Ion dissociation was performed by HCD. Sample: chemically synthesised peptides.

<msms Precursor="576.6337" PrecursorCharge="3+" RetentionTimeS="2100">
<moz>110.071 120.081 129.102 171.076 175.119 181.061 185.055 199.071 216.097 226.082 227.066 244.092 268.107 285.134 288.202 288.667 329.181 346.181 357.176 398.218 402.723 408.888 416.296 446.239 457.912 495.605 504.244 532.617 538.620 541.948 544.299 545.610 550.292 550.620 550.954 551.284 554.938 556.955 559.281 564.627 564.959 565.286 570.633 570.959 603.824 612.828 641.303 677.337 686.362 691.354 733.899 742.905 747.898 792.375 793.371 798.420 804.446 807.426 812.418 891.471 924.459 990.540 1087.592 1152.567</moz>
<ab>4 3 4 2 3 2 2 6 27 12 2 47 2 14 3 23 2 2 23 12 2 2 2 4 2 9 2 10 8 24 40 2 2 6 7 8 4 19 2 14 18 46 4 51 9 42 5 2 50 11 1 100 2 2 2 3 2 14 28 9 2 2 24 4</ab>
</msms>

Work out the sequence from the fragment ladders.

The 3+ precursor ion, m/z 576.6337, has neutral mass 1726.879 Da.

Here is the y series, read from the C-terminus and starting from water plus a proton (19.018):
y1 175.119: +156.101 = R
y2 288.202: +113.083 = L/I
y3 416.296: +128.094 = K
y5 691.354: +275.058 = a gap that fits C(+57.02) + D (order open)
y7 891.471: +200.117 = a gap that fits L/I + S, or T + V (order open)
y8 990.540: +99.069 = V
y9 1087.592: +97.052 = P
What is left from the last y ion to MH+: 640.29 = residues left unassigned

b-ion series, N-terminus onward, starting at 1.007 (a proton):
b2 244.092: +243.085 = a gap that fits D + Q, or E + N, or G + W (order open)
b3 357.176: +113.084 = L/I
b4 504.244: +147.068 = F
b5 641.303: +137.059 = H
b 924.459: +283.156 = residues left unassigned
b 1152.567: +228.108 = a gap that fits D + L/I, or E + V, or M + P (order open)

Given the precursor mass, the b ion at 924.459 and the y ion at 891.471 break bonds that are 87.04 apart: S
Given the precursor mass, the b ion at 924.459 and the y ion at 691.354 break bonds that are 113.08 apart: L/I
Given the precursor mass, the b ion at 1152.567 and the y ion at 691.354 break bonds that are 115.03 apart: D
Given the precursor mass, the b ion at 1152.567 and the y ion at 416.296 break bonds that are 160.03 apart: C(+57.02)

Combined: <243.085>LFHPVSLDC[+57.0215]KLR. These steps give only the mass of each gap. L = Leu or Ile.

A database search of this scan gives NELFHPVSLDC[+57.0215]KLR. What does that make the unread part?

Gap 243.085 -> NE (243.086)
Whole peptide: calculated 1726.882 Da, measured 1726.879.

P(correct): 0.99
Assigned peaks: y1 +R at 175.119 | y2 +L at 288.202 | y3 +K at 416.296 | y4 2+ +C[+57.0215] at 288.667 | y5 +D at 691.354 | y5 2+ at 346.181 | y6 2+ +L at 402.723 | y7 +S at 891.471 | y7 2+ at 446.239 | y8 +V at 990.540 | y9 +P at 1087.592 | y9 2+ at 544.299 | y10 2+ +H at 612.828 | y11 2+ +F at 686.362 | y11 3+ at 457.912 | y12 2+ +L at 742.905 | y12 3+ at 495.605 | y13 2+ +E at 807.426 | y13 3+ at 538.620 | b2 +NE at 244.092 | b3 +L at 357.176 | b4 +F at 504.244 | b5 +H at 641.303 | b8 +PVS at 924.459 | b10 +LD at 1152.567 | y10-H2O 2+ at 603.824 | y12-H2O 2+ at 733.899 | y13-H2O 2+ at 798.420 | b2-H2O at 226.082 | b2-NH3 at 227.066 | a2 at 216.097 | a3 at 329.181 | precursor-H2O 3+ at 570.633 | precursor-NH3 3+ at 570.959 | int(FH) at 285.134 | int(LFH) at 398.218 | immonium H at 110.071 | immonium F at 120.081